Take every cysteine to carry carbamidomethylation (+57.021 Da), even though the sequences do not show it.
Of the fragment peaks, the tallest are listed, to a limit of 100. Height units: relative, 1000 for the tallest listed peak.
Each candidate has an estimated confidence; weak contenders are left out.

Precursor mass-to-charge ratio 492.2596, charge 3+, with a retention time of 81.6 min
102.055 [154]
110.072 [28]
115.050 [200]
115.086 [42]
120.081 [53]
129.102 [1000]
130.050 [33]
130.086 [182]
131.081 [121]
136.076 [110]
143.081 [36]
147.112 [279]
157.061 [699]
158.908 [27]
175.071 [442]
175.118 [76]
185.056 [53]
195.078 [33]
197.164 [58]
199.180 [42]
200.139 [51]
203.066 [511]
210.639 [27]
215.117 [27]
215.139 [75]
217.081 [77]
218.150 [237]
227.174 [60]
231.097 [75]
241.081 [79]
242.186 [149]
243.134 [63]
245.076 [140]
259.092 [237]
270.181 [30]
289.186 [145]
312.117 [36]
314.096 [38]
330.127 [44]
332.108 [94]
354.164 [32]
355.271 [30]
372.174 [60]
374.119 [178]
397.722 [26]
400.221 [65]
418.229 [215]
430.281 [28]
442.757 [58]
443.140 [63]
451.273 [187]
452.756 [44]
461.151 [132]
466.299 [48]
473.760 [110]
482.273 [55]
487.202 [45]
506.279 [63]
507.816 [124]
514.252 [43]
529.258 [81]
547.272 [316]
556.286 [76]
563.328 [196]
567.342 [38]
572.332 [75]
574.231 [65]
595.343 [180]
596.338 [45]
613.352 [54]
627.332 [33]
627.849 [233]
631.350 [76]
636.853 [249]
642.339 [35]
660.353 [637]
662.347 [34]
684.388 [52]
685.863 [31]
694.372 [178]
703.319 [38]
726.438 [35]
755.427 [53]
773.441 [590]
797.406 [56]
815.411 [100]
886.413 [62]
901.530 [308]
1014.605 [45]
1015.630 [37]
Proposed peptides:
1. SDEEIKILEEAAK | 99%
Modified residues: none | Calculated mass: 1473.7563 Da | Mass error: +0.5 ppm | Share of listed intensity explained: 76% | Bonds covered: 12 of 12 | Protein match: Aminopeptidase (BATR1942_10545, A0ABM5LYU6) | Residues the ladder does not order: none
Ions assigned:
102.055: immonium E
115.086: int. AA-CO
129.102: y1-H2O
130.086: y1-NH3
143.081: int. AA
147.112: y1
175.071: a2
185.056: b2-H2O
199.180: int. IL-CO
200.139: y2-H2O
203.066: b2
215.139: int. EI-CO
217.081: int. DE-CO
218.150: y2
227.174: int. IL
231.097: int. EE-CO
241.081: int. EE-H2O
242.186: int. IK
243.134: int. EI
245.076: int. DE
259.092: int. EE
289.186: y3
312.117: int. EEA-H2O
314.096: b3-H2O
330.127: int. EEA
332.108: b3
354.164: int. EEI-H2O
355.271: int. IKI
372.174: int. EEI
374.119: int. DEE
400.221: y4-H2O
418.229: y4
442.757: y8-NH3^2
443.140: b4-H2O
451.273: y8^2
461.151: b4
487.202: int. DEEI
507.816: y9^2
529.258: y5-H2O
547.272: y5
563.328: y10-H2O^2
572.332: y10^2
574.231: b5
627.849: y11-H2O^2
636.853: y11^2
642.339: y6-H2O
660.353: y6
685.863: y12-NH3^2
694.372: y12^2
755.427: y7-H2O
773.441: y7
797.406: b7-H2O
815.411: b7
901.530: y8
1014.605: y9

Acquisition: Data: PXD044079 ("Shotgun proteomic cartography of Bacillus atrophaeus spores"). Sample source (organism): Bacillus atrophaeus ATCC 9372. Experimental condition: strain: ATCC 9372; material: spores; extract: SDS-PAGE single band, trypsin digest. Digestion: trypsin. The data come from Q Exactive HF.